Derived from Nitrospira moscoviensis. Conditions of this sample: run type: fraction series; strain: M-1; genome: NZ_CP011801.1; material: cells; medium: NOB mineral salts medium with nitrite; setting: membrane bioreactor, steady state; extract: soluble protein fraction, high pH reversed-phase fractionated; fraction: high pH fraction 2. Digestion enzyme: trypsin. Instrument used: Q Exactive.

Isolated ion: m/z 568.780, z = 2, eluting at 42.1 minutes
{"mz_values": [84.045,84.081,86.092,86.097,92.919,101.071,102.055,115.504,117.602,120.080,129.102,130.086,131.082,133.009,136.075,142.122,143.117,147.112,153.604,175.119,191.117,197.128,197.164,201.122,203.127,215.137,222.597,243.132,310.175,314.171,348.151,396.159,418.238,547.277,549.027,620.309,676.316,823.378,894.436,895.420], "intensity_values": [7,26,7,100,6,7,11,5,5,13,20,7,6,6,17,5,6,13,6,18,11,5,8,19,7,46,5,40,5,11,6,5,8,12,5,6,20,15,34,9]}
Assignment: LEAFEESVGR
Est. probability: 99%
Mods: none
Chemical formula: C49H77N13O18
Calculated monoisotopic mass: 1135.5510 Da
Intensity explained: 60%
Protein's organism: Nitrospira moscoviensis
Matched peaks: 86.097 (imm(L/I)), 215.137 (a2), 243.132 (b2), 894.436 (y8), 676.316 (y6), 175.119 (y1), 823.378 (y7), 120.080 (imm(F)), 547.277 (y5), 314.171 (b3), 102.055 (imm(E)), 418.238 (y4), 84.045 (imm(E-H2O)), 348.151 (int(EAF))